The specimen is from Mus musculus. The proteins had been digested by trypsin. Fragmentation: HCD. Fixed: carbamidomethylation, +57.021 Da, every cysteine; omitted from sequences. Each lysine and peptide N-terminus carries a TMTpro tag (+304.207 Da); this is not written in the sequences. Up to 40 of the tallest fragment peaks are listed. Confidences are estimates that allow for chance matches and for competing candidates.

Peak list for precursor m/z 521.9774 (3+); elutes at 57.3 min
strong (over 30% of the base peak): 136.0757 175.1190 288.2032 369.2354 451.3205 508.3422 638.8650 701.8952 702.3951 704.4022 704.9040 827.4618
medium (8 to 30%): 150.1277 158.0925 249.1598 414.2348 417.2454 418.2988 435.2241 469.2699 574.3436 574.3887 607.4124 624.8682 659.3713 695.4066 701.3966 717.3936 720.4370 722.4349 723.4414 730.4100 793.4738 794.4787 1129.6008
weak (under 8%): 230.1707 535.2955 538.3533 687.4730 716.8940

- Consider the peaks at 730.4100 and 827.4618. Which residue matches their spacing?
  Between the peaks lies a gap of 97.0518, matching proline (P), for which the residue mass is 97.0528.

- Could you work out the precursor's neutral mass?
  A neutral mass of 1562.910 Da follows from (m/z − 1.00728) × 3.

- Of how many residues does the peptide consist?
  10 residues.

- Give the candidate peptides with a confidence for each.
  - LYRPALEELR, 99%

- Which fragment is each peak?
  175.1190 y1, 288.2032 y2, 417.2454 y3, 659.3713 y5, 730.4100 y6, 827.4618 y7, 414.2348 y7 2+, 418.2988 b1, 369.2354 b3 2+, 574.3436 b7 2+, 638.8650 b8 2+, 695.4066 b9 2+, 158.0925 y1-NH3, 1129.6008 y9-NH3, 720.4370 b3-NH3, 136.0757 immonium Y